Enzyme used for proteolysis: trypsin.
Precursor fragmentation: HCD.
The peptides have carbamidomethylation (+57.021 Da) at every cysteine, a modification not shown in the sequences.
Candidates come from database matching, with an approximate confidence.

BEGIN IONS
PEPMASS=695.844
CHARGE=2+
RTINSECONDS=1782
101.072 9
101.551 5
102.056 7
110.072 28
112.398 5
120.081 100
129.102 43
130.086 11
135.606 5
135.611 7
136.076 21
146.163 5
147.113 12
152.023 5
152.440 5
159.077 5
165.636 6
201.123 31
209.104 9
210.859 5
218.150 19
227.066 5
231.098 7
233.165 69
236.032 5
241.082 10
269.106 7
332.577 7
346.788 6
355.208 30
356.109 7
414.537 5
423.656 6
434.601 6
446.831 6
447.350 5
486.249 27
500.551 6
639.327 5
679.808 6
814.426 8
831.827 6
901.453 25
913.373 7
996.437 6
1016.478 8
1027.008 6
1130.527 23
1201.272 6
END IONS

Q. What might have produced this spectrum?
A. IFNDSTNIMHAK (very strong, 99%)

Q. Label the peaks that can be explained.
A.
120.08	imm F
233.17	a2
129.10	y1-H2O
201.12	y2-NH3
355.21	y3
110.07	imm H
486.25	y4
901.45	y8
1130.53	y10
218.15	y2
147.11	y1
130.09	y1-NH3
209.10	int HA
814.43	y7
1016.48	y9
269.11	int MH